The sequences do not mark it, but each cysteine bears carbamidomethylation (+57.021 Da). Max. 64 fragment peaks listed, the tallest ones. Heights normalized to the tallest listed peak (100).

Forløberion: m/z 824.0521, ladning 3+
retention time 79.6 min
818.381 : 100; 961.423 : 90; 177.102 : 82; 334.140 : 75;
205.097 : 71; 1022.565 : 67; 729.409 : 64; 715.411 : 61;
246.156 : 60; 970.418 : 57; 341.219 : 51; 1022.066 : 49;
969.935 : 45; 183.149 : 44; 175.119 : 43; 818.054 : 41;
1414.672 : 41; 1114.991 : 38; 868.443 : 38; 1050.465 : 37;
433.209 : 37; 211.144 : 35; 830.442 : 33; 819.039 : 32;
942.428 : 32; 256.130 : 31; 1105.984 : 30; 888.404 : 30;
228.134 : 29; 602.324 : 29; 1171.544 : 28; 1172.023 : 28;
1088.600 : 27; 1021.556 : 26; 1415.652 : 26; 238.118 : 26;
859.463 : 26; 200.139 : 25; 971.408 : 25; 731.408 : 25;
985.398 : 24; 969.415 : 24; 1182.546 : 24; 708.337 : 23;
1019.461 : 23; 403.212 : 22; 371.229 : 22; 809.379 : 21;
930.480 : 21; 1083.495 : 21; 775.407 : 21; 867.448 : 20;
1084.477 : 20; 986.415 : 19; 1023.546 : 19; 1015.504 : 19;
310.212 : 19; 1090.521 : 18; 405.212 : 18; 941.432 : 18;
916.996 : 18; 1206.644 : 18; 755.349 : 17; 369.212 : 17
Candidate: KLETDISQIQGEMEDIVQEAR and a calcium ion in place of two protons (+37.947 Da), position not fixed by the fragments
Confidence: good, 90%
Also possible: none
Neutral mass: 2469.134 Da
Explained peaks:
818.381 : 100 "precursor-NH3^3+"; 961.423 : 90 "?"; 177.102 : 82 "?"; 334.140 : 75 "?";
205.097 : 71 "?"; 1022.565 : 67 "?"; 729.409 : 64 "?"; 715.411 : 61 "y6";
246.156 : 60 "y2"; 970.418 : 57 "?"; 341.219 : 51 "int(IVQ)"; 1022.066 : 49 "?";
969.935 : 45 "?"; 183.149 : 44 "?"; 175.119 : 43 "y1"; 818.054 : 41 "precursor-H2O^3+";
1414.672 : 41 "?"; 1114.991 : 38 "y19^2+"; 868.443 : 38 "?"; 1050.465 : 37 "y18^2+";
433.209 : 37 "?"; 211.144 : 35 "?"; 830.442 : 33 "y7"; 819.039 : 32 "?";
942.428 : 32 "y16^2+"; 256.130 : 31 "?"; 1105.984 : 30 "y19-H2O^2+"; 888.404 : 30 "?";
228.134 : 29 "?"; 602.324 : 29 "y5"; 1171.544 : 28 "?"; 1172.023 : 28 "?";
1088.600 : 27 "?"; 1021.556 : 26 "?"; 1415.652 : 26 "?"; 238.118 : 26 "?";
859.463 : 26 "?"; 200.139 : 25 "?"; 971.408 : 25 "?"; 731.408 : 25 "?";
985.398 : 24 "?"; 969.415 : 24 "?"; 1182.546 : 24 "?"; 708.337 : 23 "?";
1019.461 : 23 "?"; 403.212 : 22 "?"; 371.229 : 22 "b3"; 809.379 : 21 "?";
930.480 : 21 "?"; 1083.495 : 21 "?"; 775.407 : 21 "?"; 867.448 : 20 "?";
1084.477 : 20 "?"; 986.415 : 19 "?"; 1023.546 : 19 "?"; 1015.504 : 19 "?";
310.212 : 19 "?"; 1090.521 : 18 "y9"; 405.212 : 18 "?"; 941.432 : 18 "?";
916.996 : 18 "?"; 1206.644 : 18 "?"; 755.349 : 17 "?"; 369.212 : 17 "?"

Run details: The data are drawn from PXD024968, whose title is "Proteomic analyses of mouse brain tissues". Organism(s): Mus musculus. Cleaved with trypsin. Fragmentation by HCD; spectra measured on Q Exactive HF.